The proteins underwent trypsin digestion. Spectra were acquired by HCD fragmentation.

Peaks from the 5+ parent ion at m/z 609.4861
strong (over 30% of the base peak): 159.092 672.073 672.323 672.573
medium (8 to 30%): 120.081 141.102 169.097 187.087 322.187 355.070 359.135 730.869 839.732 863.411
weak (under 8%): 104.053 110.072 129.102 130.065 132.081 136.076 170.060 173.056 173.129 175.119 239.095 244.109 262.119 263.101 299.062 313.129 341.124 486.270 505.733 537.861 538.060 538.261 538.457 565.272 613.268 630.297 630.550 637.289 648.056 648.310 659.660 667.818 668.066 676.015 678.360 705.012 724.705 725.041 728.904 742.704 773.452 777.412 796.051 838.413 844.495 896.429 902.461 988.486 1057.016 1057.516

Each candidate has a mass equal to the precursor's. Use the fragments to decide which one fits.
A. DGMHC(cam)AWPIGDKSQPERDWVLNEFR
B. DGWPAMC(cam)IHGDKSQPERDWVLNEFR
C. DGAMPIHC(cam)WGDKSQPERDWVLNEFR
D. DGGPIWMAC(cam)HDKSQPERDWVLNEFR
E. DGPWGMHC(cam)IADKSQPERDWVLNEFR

B, that is, DGWPAMC(cam)IHGDKSQPERDWVLNEFR.

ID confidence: very high
Assignments: immonium W 159.092 | y21+++ 863.411 | immonium F 120.081 | y20+++ 839.732 | y2+ 322.187 | y11++ 730.869 | b3+ 359.135 | y17+++ 705.012 | y16++ 988.486 | y22^5 13C 538.060 | y22^5 13C2 538.261 | b3-H2O+ 341.124 | y13++ 838.413 | y19+++ 796.051 | y22^5 537.861 | immonium H 110.072 | y4+ 565.272 | y17++ 13C 1057.516 | y14++ 902.461 | y5+ 678.360 | y22^5 13C3 538.457 | immonium M 104.053 | y1+ 175.119 | y17++ 1057.016 | b2+ 173.056 | y18+++ 742.704